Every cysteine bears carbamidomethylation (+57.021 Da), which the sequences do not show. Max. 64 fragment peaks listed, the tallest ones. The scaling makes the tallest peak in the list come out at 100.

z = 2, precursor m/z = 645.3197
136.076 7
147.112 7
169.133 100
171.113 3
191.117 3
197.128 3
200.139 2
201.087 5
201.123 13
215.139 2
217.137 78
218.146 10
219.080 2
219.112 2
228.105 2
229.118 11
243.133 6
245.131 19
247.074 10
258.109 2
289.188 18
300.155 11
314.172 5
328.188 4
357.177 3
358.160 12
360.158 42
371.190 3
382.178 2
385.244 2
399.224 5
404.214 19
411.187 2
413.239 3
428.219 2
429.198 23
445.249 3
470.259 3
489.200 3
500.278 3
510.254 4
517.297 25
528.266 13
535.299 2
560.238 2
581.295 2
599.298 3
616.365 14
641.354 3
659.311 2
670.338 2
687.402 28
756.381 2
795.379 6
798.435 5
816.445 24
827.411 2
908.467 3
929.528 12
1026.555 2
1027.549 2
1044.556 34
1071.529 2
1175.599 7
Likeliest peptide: AFYIMEFVGGR
Certainty: 90%
Competing matches: -
Chemical formula: C61H88N14O15S | Theoretical neutral mass: 1288.6274 Da | Share of listed intensity explained: 4% | Bond coverage: 4 of 10 | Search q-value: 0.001 | Protein match: Aminoglycoside phosphotransferase (Rmet_0972, Q1LPR8) | Residues: 115-125
Peak assignments: immonium Y (136.076) | a2 (191.117) | b2 (219.112) | b3 (382.178) | y5 (535.299) | y7 (795.379) | y8 (908.467) | y9 (1071.529)
Likely also present: LMDLEAVLDAAK (2+), giving y1 (147.112) | b2 (245.131) | y3 (289.188) | b3 (360.158) | y4 (404.214) | y5 (517.297) | y6 (616.365) | y7 (687.402) | y8 (816.445) | y9 (929.528) | y10 (1044.556) | y11 (1175.599)

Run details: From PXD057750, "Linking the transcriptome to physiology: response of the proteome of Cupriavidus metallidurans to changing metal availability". Sample source (organism): Cupriavidus metallidurans CH34. Protease used: trypsin. Mass spectrometer: Orbitrap Exploris 480. Fragmentation method: HCD.